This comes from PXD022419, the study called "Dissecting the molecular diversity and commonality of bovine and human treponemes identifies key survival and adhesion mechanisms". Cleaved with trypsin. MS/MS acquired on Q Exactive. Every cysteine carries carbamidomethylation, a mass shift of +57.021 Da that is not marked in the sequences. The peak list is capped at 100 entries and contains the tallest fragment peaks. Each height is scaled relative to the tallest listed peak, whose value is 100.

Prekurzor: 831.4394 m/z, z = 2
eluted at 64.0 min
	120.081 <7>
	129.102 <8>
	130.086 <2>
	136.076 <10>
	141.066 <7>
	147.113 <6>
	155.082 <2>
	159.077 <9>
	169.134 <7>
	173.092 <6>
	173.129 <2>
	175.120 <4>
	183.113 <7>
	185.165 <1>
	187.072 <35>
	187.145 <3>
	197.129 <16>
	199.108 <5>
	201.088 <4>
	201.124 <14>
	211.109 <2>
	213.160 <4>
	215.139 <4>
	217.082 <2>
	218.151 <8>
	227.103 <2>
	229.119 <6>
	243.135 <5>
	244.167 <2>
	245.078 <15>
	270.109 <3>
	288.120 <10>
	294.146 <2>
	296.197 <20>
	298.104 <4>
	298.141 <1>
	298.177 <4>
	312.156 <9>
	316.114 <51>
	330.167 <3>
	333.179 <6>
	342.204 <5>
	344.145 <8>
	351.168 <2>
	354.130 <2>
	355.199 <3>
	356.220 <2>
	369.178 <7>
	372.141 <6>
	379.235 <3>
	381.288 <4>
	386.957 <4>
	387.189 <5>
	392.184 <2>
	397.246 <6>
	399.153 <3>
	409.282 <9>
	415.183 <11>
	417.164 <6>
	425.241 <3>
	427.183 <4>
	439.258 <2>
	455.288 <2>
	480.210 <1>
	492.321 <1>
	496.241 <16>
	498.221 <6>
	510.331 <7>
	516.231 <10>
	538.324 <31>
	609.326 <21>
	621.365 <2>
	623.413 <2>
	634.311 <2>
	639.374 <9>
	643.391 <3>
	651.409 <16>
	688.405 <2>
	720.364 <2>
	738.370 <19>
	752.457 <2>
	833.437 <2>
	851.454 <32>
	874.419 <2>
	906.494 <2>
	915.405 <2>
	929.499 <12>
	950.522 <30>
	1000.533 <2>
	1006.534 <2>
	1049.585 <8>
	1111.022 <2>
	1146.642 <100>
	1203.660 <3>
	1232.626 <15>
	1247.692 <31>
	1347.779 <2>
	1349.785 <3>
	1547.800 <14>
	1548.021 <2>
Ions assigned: y1-H2O (129.102) | y1-NH3 (130.086) | imm. Y (136.076) | y1 (147.113) | a2 (159.077) | internal PV-CO (169.134) | internal VI-CO (185.165) | b2 (187.072) | internal PV (197.129) | internal TP (199.108) | y2-NH3 (201.124) | internal EV-H2O (211.109) | internal VI (213.160) | internal IE-CO (215.139) | internal DE-CO (217.082) | y2 (218.151) | internal EV (229.119) | internal IE (243.135) | internal DE (245.078) | a3 (288.120) | internal PVV (296.197) | b3-H2O (298.104) | internal VTP (298.177) | internal EVT-H2O (312.156) | b3 (316.114) | internal EVT (330.167) | y3 (333.179) | internal VIE (342.204) | internal DEV (344.145) | internal IEI (356.220) | a4 (387.189) | internal IYD (392.184) | internal VTPV (397.246) | internal PVVI (409.282) | b4 (415.183) | internal VIEI (455.288) | y4 (496.241) | b5-H2O (498.221) | b5 (516.231) | internal PVVIE (538.324) | y5 (609.326) | internal PVVIEI (651.409) | y6-H2O (720.364) | y6 (738.370) | y7-H2O (833.437) | y7 (851.454) | b9-H2O (906.494) | y8 (950.522) | y9 (1049.585) | y10 (1146.642) | y11 (1247.692)
Candidate peptides:
- ADEVTPVVIEIYDAK - 0.99
Modified residues: none | Elemental formula: C75H120N16O26 | Share of listed intensity explained: 77% | Measured neutral mass: 1660.864 Da